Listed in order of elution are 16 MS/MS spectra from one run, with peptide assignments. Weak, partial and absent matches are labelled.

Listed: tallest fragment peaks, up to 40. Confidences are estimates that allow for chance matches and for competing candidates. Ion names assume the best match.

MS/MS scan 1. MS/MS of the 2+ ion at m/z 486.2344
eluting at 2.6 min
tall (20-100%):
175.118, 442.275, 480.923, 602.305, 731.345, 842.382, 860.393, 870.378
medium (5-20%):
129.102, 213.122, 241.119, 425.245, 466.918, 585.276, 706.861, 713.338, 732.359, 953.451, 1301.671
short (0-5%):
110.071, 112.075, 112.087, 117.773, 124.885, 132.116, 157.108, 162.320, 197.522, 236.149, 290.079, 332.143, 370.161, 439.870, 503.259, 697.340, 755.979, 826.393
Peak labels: -
Rank 1: no reliable match

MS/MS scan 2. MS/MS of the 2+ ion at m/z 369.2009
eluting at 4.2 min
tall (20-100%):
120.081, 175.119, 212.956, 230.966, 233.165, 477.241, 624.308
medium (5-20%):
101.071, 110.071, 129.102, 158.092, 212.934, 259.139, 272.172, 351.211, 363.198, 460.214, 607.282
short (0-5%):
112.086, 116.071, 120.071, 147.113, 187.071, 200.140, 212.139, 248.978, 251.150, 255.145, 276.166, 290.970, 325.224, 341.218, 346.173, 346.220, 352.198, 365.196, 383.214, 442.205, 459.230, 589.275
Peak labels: -
Rank 1: no confident match

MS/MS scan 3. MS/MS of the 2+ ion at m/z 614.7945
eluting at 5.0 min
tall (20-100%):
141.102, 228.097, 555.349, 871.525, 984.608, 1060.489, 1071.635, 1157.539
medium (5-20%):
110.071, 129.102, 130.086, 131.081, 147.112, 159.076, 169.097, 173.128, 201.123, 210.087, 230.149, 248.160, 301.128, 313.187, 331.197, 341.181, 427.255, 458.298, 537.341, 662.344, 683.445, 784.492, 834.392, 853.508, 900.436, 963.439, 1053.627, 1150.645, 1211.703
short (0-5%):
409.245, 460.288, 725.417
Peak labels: 460.29 y(4) | 662.34 y(6) +SD | 834.39 y(8) +GD | 963.44 y(9) +E | 1060.49 y(10) +P | 1157.54 y(11) +P | 169.10 b(2) +AP | 141.10 a(2)
Rank 1: APPEGDSDLATR [confident, 99%]
Modified residues: none | Bond coverage: 6 of 11

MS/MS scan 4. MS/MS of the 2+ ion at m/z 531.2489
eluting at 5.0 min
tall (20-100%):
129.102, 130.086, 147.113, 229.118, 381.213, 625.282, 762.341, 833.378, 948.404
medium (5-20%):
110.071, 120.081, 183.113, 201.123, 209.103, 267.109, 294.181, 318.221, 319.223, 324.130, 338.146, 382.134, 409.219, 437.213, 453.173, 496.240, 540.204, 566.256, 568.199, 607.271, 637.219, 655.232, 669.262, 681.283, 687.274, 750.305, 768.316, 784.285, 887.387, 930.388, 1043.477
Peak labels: -
Rank 1: none found

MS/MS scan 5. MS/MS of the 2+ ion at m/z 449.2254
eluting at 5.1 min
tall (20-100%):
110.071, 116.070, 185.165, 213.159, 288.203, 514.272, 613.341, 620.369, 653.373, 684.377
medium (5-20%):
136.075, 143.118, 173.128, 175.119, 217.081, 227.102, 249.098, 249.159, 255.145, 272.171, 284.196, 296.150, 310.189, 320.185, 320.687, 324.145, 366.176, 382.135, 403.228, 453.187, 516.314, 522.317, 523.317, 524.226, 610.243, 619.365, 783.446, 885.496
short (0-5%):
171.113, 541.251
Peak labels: 175.12 y(1) +R | 288.20 y(2) +I | 403.23 y(3) +D | 516.31 y(4) +L | 653.37 y(5) +H | 382.14 b(3) +DEH | 610.24 b(5) +LD | 217.08 a(2) | 366.18 HLD internal | 110.07 imm H
Rank 1: DEHLDIR [confident, 99%]
Modified residues: none | Bond coverage: 5 of 6

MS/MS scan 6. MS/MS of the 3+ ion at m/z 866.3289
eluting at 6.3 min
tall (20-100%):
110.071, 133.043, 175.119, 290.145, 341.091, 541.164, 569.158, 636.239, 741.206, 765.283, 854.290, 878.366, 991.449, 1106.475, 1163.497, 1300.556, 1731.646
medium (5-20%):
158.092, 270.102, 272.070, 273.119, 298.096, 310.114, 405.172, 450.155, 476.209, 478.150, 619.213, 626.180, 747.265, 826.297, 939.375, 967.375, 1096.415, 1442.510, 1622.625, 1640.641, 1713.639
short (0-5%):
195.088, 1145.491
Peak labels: -
Rank 1: none found

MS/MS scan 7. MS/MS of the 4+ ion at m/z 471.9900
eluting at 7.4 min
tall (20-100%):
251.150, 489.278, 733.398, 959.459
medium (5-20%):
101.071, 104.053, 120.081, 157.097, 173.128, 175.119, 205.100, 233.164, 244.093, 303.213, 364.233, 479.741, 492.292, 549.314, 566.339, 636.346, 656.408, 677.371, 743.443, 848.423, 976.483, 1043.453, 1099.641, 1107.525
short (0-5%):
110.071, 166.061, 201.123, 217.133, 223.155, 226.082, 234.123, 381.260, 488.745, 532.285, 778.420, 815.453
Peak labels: 175.12 y(1) +R | 303.21 y(2) +K | 489.28 y(4) +GE | 636.35 y(5) +F | 733.40 y(6) +P | 848.42 y(7) +D | 976.48 y(8) +Q | 488.75 y(8)++ | 1107.53 y(9) +M | 251.15 b(2) +LH | 364.23 b(3) +L | 492.29 b(4) +Q | 549.31 b(5) +G | 677.37 b(6) +Q | 778.42 b(7) +T | 959.46 y(8)-NH3 | 479.74 y(8)-H2O++ | 532.29 b(5)-NH3 | 223.16 a(2) | 244.09 QD internal | 101.07 imm Q | 104.05 imm M | 110.07 imm H | 120.08 imm F
Rank 1: LHLQGQTMQDPFGEKR [confident, 99%]
Modified residues: none | Bond coverage: 13 of 15

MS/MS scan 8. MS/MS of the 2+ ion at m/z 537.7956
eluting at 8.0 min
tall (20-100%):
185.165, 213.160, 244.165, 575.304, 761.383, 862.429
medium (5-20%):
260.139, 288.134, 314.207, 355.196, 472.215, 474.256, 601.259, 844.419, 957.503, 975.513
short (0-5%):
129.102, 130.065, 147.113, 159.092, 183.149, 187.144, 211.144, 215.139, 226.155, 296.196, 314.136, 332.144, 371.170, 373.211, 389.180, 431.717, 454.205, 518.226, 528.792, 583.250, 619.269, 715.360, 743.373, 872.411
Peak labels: 147.11 y(1) +K | 244.17 y(2) +P | 373.21 y(3) +E | 474.26 y(4) +T | 575.30 y(5) +T | 761.38 y(6) +W | 862.43 y(7) +T | 431.72 y(7)++ | 975.51 y(8) +I | 213.16 b(2) +VI | 314.21 b(3) +T | 129.10 y(1)-H2O | 226.16 y(2)-H2O | 355.20 y(3)-H2O | 743.37 y(6)-H2O | 844.42 y(7)-H2O | 957.50 y(8)-H2O | 296.20 b(3)-H2O | 185.17 a(2) | 528.79 parent-H2O++ | 187.14 IT-CO internal | 215.14 IT internal | 260.14 TW-CO internal | 288.13 TW internal | 314.14 TTE-H2O internal | 332.14 TTE internal | 371.17 TWT-H2O internal | 389.18 TWT internal | 518.23 WTTE internal | 159.09 imm W
Rank 1: VITWTTEPK [confident, 99%]
Modified residues: none | Bond coverage: 8 of 8

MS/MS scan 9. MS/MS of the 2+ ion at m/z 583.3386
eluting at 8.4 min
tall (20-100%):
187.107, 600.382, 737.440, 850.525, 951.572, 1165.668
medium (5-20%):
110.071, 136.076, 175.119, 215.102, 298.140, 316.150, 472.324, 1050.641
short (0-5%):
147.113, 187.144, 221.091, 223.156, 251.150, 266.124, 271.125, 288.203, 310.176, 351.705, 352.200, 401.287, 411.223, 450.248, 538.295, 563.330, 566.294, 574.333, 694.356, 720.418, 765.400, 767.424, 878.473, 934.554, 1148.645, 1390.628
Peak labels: 175.12 y(1) +R | 288.20 y(2) +L | 401.29 y(3) +L | 472.32 y(4) +A | 600.38 y(5) +Q | 737.44 y(6) +H | 850.53 y(7) +L | 951.57 y(8) +T | 1050.64 y(9) +V | 215.10 b(2) +DV | 316.15 b(3) +T | 566.29 b(5) +LH | 694.36 b(6) +Q | 878.47 b(8) +AL | 720.42 y(6)-NH3 | 934.55 y(8)-NH3 | 298.14 b(3)-H2O | 411.22 b(4)-H2O | 187.11 a(2) | 538.30 a(5) | 574.33 parent-H2O++ | 1165.67 parent | 223.16 LH-CO internal | 251.15 LH internal | 266.12 HQ internal | 352.20 TLH internal | 450.25 LHQA internal | 110.07 imm H
Rank 1: DVTLHQALLR [confident, 99%]
Modified residues: none | Bond coverage: 9 of 9

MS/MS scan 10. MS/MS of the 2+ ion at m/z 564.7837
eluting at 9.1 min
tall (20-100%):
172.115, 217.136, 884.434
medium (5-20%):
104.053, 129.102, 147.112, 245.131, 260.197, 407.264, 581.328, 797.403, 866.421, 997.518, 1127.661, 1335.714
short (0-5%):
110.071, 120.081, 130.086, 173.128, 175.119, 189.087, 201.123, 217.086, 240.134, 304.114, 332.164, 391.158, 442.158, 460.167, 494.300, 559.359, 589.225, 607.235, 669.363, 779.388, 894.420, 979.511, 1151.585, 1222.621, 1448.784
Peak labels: 147.11 y(1) +K | 260.20 y(2) +L | 407.26 y(3) +F | 494.30 y(4) +S | 581.33 y(5) +S | 797.40 y(7) +ES | 884.43 y(8) +S | 997.52 y(9) +L | 245.13 b(2) +ML | 332.16 b(3) +S | 129.10 y(1)-H2O | 130.09 y(1)-NH3 | 779.39 y(7)-H2O | 866.42 y(8)-H2O | 979.51 y(9)-H2O | 217.14 a(2) | 173.13 LS-CO internal | 201.12 LS internal | 304.11 SES internal | 104.05 imm M | 120.08 imm F
Rank 1: MLSESSSFLK [confident, 99%]
Modified residues: none | Bond coverage: 8 of 9

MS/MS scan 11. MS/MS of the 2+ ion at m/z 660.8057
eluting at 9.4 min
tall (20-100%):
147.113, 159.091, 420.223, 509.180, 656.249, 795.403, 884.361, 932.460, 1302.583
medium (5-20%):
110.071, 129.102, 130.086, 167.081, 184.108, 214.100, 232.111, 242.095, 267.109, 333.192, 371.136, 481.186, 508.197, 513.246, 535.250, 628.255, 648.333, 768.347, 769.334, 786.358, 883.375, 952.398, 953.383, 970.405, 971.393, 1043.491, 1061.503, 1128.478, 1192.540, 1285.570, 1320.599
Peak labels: 147.11 y(1) +K | 333.19 y(2) +W | 420.22 y(3) +S | 535.25 y(4) +D | 648.33 y(5) +L | 795.40 y(6) +F | 932.46 y(7) +H | 1061.50 y(8) +E | 1192.54 y(9) +M | 786.36 b(6) | 129.10 y(1)-H2O | 130.09 y(1)-NH3 | 1043.49 y(8)-H2O | 242.10 b(2)-H2O | 371.14 b(3)-H2O | 508.20 b(4)-H2O | 509.18 b(4)-NH3 | 656.25 b(5)-NH3 | 768.35 b(6)-H2O | 769.33 b(6)-NH3 | 883.38 b(7)-H2O | 884.36 b(7)-NH3 | 970.41 b(8)-H2O | 971.39 b(8)-NH3 | 232.11 a(2) | 1320.60 parent | 267.11 EH internal | 513.25 HFLD internal | 110.07 imm H | 159.09 imm W
Rank 1: QMEHFLDSWK [confident, 99%]
Modified residues: none | Bond coverage: 9 of 9

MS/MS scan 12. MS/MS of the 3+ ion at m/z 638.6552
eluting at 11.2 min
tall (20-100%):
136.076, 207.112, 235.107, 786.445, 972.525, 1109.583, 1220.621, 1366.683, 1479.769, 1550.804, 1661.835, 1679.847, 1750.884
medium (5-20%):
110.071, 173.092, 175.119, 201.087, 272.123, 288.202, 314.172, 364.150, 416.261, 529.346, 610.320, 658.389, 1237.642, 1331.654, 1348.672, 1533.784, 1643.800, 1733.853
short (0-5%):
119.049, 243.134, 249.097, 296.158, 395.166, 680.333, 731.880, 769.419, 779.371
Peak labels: 175.12 y(1) +R | 288.20 y(2) +L | 416.26 y(3) +Q | 529.35 y(4) +L | 658.39 y(5) +E | 786.45 y(6) +Q | 972.53 y(7) +W | 1109.58 y(8) +H | 1237.64 y(9) +Q | 1366.68 y(10) +E | 1479.77 y(11) +L | 1550.80 y(12) +A | 1679.85 y(13) +E | 1750.88 y(14) +A | 235.11 b(2) +YA | 364.15 b(3) +E | 769.42 y(6)-NH3 | 1220.62 y(9)-NH3 | 610.32 y(9)-H2O++ | 1348.67 y(10)-H2O | 731.88 y(11)-NH3++ | 1533.78 y(12)-NH3 | 1661.84 y(13)-H2O | 1733.85 y(14)-NH3 | 207.11 a(2) | 173.09 AE-CO internal | 201.09 AE internal | 243.13 LE internal | 272.12 AEA internal | 296.16 EAL-H2O internal | 314.17 EAL internal | 395.17 EQH internal | 110.07 imm H | 136.08 imm Y
Rank 1: YAEALEQHWQELQLR [confident, 99%]
Modified residues: none | Bond coverage: 14 of 14

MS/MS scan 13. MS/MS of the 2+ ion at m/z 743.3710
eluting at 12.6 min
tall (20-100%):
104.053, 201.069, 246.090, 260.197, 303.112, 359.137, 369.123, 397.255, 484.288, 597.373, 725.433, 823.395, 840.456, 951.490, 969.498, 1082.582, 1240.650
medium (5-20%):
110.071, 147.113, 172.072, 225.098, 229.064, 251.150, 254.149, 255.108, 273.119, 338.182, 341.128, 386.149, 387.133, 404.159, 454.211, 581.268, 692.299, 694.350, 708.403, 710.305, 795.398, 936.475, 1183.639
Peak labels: -
Rank 1: none found

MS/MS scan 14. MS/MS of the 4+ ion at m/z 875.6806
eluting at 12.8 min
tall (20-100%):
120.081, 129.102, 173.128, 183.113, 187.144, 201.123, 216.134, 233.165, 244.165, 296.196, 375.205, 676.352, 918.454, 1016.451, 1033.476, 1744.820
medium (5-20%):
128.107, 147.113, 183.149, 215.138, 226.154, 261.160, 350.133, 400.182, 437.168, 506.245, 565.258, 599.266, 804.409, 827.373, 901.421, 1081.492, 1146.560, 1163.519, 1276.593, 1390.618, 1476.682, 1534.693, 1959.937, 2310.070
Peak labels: -
Rank 1: not identified

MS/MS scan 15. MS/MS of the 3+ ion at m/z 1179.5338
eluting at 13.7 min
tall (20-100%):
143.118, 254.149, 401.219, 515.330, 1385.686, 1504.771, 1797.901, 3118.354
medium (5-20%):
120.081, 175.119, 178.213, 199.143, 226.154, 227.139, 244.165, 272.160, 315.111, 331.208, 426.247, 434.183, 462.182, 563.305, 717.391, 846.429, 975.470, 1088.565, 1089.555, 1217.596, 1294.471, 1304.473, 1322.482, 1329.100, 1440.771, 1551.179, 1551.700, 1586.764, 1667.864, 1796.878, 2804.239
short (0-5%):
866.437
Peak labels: -
Rank 1: unassigned

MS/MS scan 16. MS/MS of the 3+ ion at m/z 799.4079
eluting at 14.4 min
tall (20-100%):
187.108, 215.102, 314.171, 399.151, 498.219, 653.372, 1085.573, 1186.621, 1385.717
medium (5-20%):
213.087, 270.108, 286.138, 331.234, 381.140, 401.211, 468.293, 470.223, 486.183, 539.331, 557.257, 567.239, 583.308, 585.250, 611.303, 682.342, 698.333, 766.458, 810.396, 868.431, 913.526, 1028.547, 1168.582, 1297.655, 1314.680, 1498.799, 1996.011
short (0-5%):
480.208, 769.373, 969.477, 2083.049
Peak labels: -
Rank 1: unassigned

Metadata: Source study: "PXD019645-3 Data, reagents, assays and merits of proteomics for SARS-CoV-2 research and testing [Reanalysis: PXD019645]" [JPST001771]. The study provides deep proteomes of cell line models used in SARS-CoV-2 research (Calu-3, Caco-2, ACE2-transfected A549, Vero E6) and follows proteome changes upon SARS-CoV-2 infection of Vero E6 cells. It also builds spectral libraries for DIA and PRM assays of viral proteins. The sample: material: cells. Proteolytic enzyme: trypsin. MS instrument: Orbitrap Fusion Lumos.